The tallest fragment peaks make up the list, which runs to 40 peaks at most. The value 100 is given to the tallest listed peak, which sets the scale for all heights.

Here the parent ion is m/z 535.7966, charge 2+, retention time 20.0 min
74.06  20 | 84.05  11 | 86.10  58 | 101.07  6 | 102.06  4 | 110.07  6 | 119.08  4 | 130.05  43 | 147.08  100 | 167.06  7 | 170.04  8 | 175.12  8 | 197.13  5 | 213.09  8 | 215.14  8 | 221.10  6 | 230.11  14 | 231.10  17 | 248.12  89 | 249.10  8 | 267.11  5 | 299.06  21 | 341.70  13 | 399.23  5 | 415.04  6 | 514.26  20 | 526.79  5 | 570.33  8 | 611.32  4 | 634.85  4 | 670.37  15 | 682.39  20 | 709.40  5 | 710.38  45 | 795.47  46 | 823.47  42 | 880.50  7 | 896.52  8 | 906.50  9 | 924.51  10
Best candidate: LERDPVITQ
Match confidence: 0.99
PTMs: none
Formula: C46H79N13O16
Calculated mass: 1069.5768 Da
Error: +1.7 ppm
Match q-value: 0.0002
Cleavage: one end was not made by the enzyme
Stretches of unproven order: L1-R3
What each peak is:
- 74.06: imm. T
- 84.05: imm. E-H2O
- 86.10: imm. L/I
- 101.07: imm. Q
- 102.06: imm. E
- 130.05: y1-NH3
- 147.08: y1
- 197.13: int(PV)
- 213.09: int(DP)
- 215.14: a2
- 230.11: y2-H2O
- 231.10: y2-NH3
- 248.12: y2
- 399.23: b3
- 514.26: b4
- 526.79: precursor-H2O++
- 611.32: b5
- 682.39: a6
- 710.38: b6
- 795.47: a7
- 823.47: b7
- 896.52: a8
- 906.50: b8-H2O
- 924.51: b8

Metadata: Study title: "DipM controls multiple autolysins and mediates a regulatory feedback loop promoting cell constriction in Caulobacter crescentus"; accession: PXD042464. Sample species: Caulobacter vibrioides. Sample conditions: strain: NA1000 derivative; material: cells; extract: anti-FLAG co-immunoprecipitation after formaldehyde crosslinking. Digestion enzyme: trypsin. The instrument was Q Exactive Plus, and the fragmentation method was HCD.